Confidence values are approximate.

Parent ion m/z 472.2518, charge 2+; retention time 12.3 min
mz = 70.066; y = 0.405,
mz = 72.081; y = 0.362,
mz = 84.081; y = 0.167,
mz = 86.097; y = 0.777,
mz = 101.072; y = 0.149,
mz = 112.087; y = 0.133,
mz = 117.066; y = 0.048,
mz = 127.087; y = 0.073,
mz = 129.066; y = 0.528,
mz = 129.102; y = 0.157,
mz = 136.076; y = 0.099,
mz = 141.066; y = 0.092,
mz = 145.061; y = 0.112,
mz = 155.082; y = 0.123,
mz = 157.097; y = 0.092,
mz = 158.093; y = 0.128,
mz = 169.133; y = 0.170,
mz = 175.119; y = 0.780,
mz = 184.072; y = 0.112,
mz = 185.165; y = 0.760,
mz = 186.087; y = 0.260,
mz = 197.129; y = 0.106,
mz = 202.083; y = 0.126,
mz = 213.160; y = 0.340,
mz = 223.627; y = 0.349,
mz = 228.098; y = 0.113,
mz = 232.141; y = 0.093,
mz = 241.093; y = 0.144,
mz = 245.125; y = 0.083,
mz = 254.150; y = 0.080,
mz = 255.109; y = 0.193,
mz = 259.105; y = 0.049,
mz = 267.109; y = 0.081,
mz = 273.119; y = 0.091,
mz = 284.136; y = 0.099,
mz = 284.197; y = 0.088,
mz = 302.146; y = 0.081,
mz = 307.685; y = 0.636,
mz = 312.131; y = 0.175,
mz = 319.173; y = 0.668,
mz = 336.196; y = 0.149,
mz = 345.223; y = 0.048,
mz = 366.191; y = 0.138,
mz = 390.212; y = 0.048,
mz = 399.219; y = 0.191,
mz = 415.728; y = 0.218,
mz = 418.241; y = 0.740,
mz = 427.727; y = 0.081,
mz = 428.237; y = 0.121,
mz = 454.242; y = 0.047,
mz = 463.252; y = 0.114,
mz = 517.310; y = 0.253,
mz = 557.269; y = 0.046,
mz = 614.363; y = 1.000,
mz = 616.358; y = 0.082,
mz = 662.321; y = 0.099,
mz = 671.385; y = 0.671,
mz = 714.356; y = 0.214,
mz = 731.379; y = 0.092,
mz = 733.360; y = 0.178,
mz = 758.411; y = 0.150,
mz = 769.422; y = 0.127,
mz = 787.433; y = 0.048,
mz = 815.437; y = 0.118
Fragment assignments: 614.363 y6, 175.119 y1, 418.241 y4, 671.385 y7, 319.173 y3, 307.685 y6++, 129.066 b2, 70.066 imm. P, 72.081 imm. V, 186.087 b3, 517.310 y5, 255.109 b4-H2O, 399.219 y9-H2O++, 312.131 b5-H2O, 169.133 int(PV-CO), 758.411 y8, 336.196 y7++, 101.072 a2, 112.087 imm. R-NH3, 158.093 a3, 202.083 int(GGS), 155.082 int(GP), 815.437 y9, 145.061 int(GS), 184.072 int(GGS-H2O), 197.129 int(PV), 232.141 y2, 273.119 b4, 245.125 a4, 427.727 y10-H2O++, 302.146 y3-NH3, 254.150 int(GPV), 127.087 int(GP-CO), 259.105 int(GGSG), 117.066 int(GS-CO)
Best candidate: AGGSGPVVSGR - almost certain, 99%
Modified residues: none | Intensity explained: 65% | Backbone bonds with an ion: 9 of 10 | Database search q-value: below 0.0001 | Source protein: DUF2889 domain-containing protein (FRAAL2795, Q0RM13) | Residues: 177-187 | Neutral mass: 942.489 Da | Residues the ladder does not order: A1-G2

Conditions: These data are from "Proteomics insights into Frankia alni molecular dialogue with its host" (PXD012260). The biological source of the sample is Frankia alni ACN14a. The sample: strain: ACN14a. The peptides come from proteins digested with trypsin. Mass spectrometer: Q Exactive.